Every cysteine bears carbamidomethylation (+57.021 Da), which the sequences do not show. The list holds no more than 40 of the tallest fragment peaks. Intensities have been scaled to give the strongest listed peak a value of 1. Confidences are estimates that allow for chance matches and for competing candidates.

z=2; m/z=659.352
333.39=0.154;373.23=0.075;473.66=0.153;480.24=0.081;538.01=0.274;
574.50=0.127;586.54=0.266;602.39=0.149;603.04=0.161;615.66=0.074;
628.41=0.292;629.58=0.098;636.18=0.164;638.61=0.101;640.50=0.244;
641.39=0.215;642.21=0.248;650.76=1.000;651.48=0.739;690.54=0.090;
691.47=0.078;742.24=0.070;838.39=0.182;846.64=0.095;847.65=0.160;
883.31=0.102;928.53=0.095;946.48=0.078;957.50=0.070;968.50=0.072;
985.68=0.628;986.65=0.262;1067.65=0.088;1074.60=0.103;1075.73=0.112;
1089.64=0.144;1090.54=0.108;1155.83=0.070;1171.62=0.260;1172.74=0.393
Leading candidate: NEEVRPIFWK (very strong, 99%)
Elemental formula: C62H92N16O16; Matched intensity: 56%; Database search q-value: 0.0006; Species: Saccharomyces cerevisiae; Observed mass: 1316.689 Da
Explained peaks: 333.39 -> y2, 373.23 -> b3, 473.66 -> y7++, 480.24 -> y3, 538.01 -> y8++, 586.54 -> b9++, 602.39 -> y9++, 628.41 -> b5, 629.58 -> b5 iso1, 650.76 -> p-H2O++, 690.54 -> y5, 838.39 -> b7, 846.64 -> y6, 928.53 -> y7-NH3, 957.50 -> a8, 968.50 -> b8-NH3, 985.68 -> b8, 986.65 -> b8 iso1, 1074.60 -> y8, 1171.62 -> b9

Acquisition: The sample was obtained from Saccharomyces cerevisiae. The sample: run type: fraction series; material: mother cells; time: one synchronized cell cycle from virgin G1 cells; fraction: 10. Protease used: trypsin. Mass spectrometer used: LTQ Orbitrap. Fragments were measured at unit resolution, so match them within 0.5 m/z.